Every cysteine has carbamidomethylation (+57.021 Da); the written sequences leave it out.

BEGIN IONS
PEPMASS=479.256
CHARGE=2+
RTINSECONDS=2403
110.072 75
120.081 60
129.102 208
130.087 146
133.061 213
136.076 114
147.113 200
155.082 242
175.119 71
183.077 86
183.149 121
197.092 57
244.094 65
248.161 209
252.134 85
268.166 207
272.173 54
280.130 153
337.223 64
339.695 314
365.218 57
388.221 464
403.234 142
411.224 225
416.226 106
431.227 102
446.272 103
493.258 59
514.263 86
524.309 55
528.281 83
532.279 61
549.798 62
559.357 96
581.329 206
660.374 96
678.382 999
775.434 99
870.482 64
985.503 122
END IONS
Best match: (-17.03)-QAPPGLYTK
How sure: very high
PTMs: cyclisation to pyroglutamate on the N-terminus
Calculated monoisotopic mass: 956.4967 Da
Bond coverage: 7 of 8
Neutral mass: 956.497 Da
Residues whose order the peaks leave open: Q1-A2
Assigned peaks: 129.102 = y1-H2O, 130.087 = y1-NH3, 136.076 = immonium Y, 147.113 = y1, 155.082 = a2, 183.077 = b2, 248.161 = y2, 252.134 = a3, 268.166 = internal PGL, 280.130 = b3, 339.695 = y6++, 365.218 = internal PPGL, 388.221 = y7++, 411.224 = y3, 431.227 = internal PGLY, 524.309 = y4, 528.281 = internal PPGLY, 532.279 = internal PGLYT, 581.329 = y5, 660.374 = y6-H2O, 678.382 = y6, 775.434 = y7

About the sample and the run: The material is from Homo sapiens. Conditions of this sample: material: liver tissue; method: LC-MS/MS, Q Exactive HF. The fragments were produced by HCD.